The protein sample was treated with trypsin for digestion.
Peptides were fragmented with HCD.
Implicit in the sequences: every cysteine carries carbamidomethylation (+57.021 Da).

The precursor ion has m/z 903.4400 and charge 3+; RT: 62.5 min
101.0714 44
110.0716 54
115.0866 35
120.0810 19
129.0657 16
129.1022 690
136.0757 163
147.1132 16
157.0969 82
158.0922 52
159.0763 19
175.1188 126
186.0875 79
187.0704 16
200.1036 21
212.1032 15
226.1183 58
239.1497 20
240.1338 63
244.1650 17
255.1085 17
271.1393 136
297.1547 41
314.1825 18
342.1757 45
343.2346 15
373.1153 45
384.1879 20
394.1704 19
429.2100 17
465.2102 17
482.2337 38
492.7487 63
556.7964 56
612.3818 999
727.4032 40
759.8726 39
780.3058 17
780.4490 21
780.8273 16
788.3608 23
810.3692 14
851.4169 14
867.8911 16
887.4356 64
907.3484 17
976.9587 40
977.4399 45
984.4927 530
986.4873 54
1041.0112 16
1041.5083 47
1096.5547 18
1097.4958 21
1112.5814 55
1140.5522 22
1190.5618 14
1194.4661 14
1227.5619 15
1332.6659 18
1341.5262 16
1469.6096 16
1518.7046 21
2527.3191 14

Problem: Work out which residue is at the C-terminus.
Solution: Arginine (R).

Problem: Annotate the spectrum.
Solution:
175.12	y(1) +R
612.38	y(5)
727.40	y(6) +D
887.44	y(7) +C
984.49	y(8) +P
492.75	y(8) 2+
1112.58	y(9) +K
556.80	y(9) 2+
1332.67	y(11) +GY
759.87	y(13) 2+ +GE
976.96	y(17) 2+
1041.01	y(18) 2+ +K
1140.55	y(20) 2+ +AQ
157.10	b(2) +GV
271.14	b(3) +N
342.18	b(4) +A
429.21	b(5) +S
1190.56	b(12)
1097.50	b(21) 2+
158.09	y(1)-NH3
482.23	b(6)-H2O
129.10	a(2)
314.18	a(4)
159.08	int AS
186.09	int NA
187.07	int GE
200.10	int AQ
226.12	int PQ
373.12	int PCD
101.07	Q immonium
120.08	F immonium
136.08	Y immonium

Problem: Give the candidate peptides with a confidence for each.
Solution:
1) GVNASAQKFATDGEGYKPCDPQVIR (99%)

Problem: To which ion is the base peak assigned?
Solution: The peak at m/z 612.3818 is the ion y(5), which here means the last 5 residues (PQVIR), charge 1+.